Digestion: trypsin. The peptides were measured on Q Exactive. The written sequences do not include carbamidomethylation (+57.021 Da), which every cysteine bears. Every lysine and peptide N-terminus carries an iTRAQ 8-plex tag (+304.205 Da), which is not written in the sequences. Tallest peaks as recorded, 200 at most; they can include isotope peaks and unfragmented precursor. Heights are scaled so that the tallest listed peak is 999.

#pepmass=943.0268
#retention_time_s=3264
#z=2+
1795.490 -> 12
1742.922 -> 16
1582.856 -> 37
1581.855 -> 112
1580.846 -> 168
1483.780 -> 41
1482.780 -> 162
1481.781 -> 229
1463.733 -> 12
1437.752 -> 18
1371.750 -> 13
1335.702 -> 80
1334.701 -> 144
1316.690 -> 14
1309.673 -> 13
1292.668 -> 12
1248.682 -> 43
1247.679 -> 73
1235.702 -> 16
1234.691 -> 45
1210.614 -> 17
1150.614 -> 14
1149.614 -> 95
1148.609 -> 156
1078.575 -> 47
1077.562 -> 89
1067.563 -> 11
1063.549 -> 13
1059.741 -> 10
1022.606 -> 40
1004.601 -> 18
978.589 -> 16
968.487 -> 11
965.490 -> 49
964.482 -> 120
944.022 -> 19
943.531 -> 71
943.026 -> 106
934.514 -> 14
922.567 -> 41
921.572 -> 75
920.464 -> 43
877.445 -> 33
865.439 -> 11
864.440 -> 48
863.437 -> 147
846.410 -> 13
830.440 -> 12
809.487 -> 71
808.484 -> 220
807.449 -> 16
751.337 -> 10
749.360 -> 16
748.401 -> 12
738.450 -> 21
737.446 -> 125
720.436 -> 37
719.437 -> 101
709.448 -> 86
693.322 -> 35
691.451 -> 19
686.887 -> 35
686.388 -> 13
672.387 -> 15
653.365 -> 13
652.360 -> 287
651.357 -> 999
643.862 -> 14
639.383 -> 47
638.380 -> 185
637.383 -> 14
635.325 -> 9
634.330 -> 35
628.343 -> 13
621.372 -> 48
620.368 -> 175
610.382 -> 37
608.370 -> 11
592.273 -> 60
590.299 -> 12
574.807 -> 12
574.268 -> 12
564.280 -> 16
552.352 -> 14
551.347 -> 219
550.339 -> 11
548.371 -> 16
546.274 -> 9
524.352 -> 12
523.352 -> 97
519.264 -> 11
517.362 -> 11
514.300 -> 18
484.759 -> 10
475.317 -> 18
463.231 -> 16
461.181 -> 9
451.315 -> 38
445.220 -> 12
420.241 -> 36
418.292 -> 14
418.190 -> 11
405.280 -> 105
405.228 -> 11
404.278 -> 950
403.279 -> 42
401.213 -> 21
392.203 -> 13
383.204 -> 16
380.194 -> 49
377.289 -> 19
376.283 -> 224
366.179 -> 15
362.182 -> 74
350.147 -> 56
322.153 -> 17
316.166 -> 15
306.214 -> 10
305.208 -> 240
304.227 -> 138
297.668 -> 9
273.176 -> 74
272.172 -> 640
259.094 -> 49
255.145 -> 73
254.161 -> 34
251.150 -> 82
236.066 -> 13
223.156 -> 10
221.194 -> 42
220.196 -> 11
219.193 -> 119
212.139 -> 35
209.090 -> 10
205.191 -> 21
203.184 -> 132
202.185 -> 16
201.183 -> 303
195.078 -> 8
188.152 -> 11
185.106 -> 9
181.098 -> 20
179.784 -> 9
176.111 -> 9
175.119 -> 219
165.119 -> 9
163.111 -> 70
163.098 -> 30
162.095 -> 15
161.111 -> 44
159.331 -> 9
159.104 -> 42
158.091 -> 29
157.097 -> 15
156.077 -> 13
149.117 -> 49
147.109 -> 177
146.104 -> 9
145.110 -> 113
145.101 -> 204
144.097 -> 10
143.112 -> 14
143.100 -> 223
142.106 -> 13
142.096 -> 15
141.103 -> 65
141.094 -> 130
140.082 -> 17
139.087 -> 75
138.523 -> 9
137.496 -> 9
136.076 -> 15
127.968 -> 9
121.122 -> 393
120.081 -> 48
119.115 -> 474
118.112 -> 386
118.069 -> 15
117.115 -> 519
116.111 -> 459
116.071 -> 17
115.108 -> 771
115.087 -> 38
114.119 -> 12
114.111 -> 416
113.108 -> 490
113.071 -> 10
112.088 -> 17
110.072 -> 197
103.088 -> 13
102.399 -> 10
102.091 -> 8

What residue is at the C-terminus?
That is arginine (R).

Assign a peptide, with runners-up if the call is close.
VFSVAITPDHLEPR [confident]

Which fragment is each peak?
110.07: Imm-H
112.09: Imm-R-NH3
113.11: reporter ion
114.11: reporter ion
114.12: reporter ion
115.11: reporter ion
116.11: reporter ion
117.12: reporter ion
118.11: reporter ion
119.12: reporter ion
121.12: reporter ion
158.09: y1-NH3+
175.12: y1+
223.16: int. HL-CO
251.15: int. HL
254.16: y2-H2O+
255.15: y2-NH3+
272.17: y2+
273.18: y2+ isotope
350.15: int. PDH
362.18: int. HLE-H2O
366.18: int. DHL
376.28: a1+
377.29: a1+ isotope
380.19: int. HLE
383.20: y3-H2O+
401.21: y3+
404.28: b1+
405.28: b1+ isotope
463.23: int. PDHL
514.30: y4+
523.35: a2+
524.35: a2+ isotope
551.35: b2+
552.35: b2+ isotope
574.81: y10++
592.27: int. PDHLE
610.38: a3+
620.37: b3-H2O+
621.37: b3-H2O+ isotope
634.33: y5-NH3+
638.38: b3+
639.38: b3+ isotope
651.36: y5+
652.36: y5+ isotope
653.37: y5+ 2nd isotope
686.39: b10++
709.45: a4+
719.44: b4-H2O+
720.44: b4-H2O+ isotope
737.45: b4+
738.45: b4+ isotope
749.36: y6-NH3+
807.45: b12++
808.48: b5+
809.49: b5+ isotope
846.41: y7-NH3+
863.44: y7+
864.44: y7+ isotope
865.44: y7+ 2nd isotope
921.57: b6+
922.57: b6+ isotope
934.51: p-NH3++
943.03: p++
943.53: p++ isotope
964.48: y8+
965.49: y8+ isotope
1004.60: b7-H2O+
1022.61: b7+
1077.56: y9+
1148.61: y10+
1149.61: y10+ isotope
1150.61: y10+ 2nd isotope
1234.69: b9+
1235.70: b9+ isotope
1247.68: y11+
1248.68: y11+ isotope
1316.69: y12-H2O+
1334.70: y12+
1335.70: y12+ isotope
1371.75: b10+
1463.73: y13-H2O+
1481.78: y13+
1482.78: y13+ isotope
1483.78: y13+ 2nd isotope

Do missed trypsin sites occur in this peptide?
It has none.

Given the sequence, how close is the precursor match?
The expected m/z is 943.0279, making the error -1.1 ppm.

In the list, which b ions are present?
b1, b2, b3, b4, b5, b6, b7, b9, b10 and b12.

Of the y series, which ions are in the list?
y1, y2, y3, y4, y5, y7, y8, y9, y10, y11, y12 and y13.